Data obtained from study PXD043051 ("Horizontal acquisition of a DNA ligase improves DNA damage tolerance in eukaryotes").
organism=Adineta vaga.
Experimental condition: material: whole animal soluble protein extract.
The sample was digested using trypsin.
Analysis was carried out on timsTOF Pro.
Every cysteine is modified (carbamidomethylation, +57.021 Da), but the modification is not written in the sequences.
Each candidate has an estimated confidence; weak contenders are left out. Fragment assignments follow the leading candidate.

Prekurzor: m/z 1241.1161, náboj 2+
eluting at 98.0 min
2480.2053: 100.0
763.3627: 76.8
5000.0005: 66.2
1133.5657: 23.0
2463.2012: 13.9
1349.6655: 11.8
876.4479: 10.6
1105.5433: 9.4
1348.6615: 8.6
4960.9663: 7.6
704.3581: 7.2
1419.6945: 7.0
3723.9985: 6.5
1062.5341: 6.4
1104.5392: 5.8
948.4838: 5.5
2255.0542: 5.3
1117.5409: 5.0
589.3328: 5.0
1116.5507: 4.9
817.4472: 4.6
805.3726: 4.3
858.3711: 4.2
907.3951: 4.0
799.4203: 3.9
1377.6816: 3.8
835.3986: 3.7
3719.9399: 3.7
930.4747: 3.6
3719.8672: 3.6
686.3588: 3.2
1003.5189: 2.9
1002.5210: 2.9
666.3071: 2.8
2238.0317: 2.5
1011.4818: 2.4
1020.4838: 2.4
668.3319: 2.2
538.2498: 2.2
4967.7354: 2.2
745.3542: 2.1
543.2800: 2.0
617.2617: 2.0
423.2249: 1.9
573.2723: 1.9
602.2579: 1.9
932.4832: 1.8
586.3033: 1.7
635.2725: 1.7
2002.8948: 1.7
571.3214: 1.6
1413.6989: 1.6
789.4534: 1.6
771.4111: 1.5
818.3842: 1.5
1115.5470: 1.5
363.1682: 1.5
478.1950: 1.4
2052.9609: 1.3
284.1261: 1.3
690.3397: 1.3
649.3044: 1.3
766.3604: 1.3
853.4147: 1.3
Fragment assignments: y3 +FEK (423.2249) | y4 +D (538.2498) | y5 +Q (666.3071) | y6 +P (763.3627) | y7 +I (876.4479) | y9 +PM (1104.5392) | y11 +PF (1348.6615) | y12 +A (1419.6945) | y19 (2255.0542) | b5 (589.3328) | b9 (1062.5341) | b10 +A (1133.5657) | b12 +PF (1377.6816) | y6-H2O (745.3542) | y19-NH3 (2238.0317) | b5-H2O (571.3214) | b6-NH3 (686.3588) | b8-NH3 (930.4747) | b10-H2O (1115.5470) | b10-NH3 (1116.5507) | int DAP (284.1261) | int SFQ (363.1682) | int PFPMI (586.3033) | y11 isotope (1349.6655)
Interpretation: LISFQNLMDAPFPMIPQDFEK
How sure: 99%
Not ruled out: none found
Chemical formula: C115H173N25O32S2
Theoretical neutral mass: 2480.2120 Da
Precursor mass error: +2.3 ppm
Intensity explained: 40%
Cleavages seen: 10 of 20
Protein match: Dynein axonemal heavy chain 7 (XAT740_LOCUS32344, A0A815INF9)
Position in protein: 175-195
Measured neutral mass: 2480.218 Da
Order taken from the database: S3-Q5, N6-D9, P11-F12, P13-M14, F19-K21